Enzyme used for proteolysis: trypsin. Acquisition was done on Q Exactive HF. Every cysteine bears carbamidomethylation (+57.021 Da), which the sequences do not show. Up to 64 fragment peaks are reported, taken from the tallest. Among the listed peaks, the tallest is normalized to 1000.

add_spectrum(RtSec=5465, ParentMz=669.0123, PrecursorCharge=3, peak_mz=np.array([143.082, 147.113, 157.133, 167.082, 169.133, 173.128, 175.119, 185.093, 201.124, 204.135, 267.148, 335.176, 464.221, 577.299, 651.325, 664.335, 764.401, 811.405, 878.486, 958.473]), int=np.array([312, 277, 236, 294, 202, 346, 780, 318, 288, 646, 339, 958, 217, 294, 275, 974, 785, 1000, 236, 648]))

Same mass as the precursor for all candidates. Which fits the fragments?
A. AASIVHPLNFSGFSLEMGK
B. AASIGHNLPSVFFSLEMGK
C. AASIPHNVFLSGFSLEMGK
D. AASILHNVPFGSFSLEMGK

AASIGHNLPSVFFSLEMGK, listed as B. Matched b and y ions per candidate: 8 for A, 11 for B, 8 for C and 8 for D.

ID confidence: secure, 99%
Marked peaks:
- b_2, 143.082
- y_1, 147.113
- internal PS-H2O, 167.082
- internal SI-CO, 173.128
- internal PS, 185.093
- internal SI, 201.124
- y_2, 204.135
- y_3, 335.176
- y_4, 464.221
- y_5, 577.299
- b_7, 651.325
- y_6, 664.335
- b_8, 764.401
- y_7, 811.405
- y_8, 958.473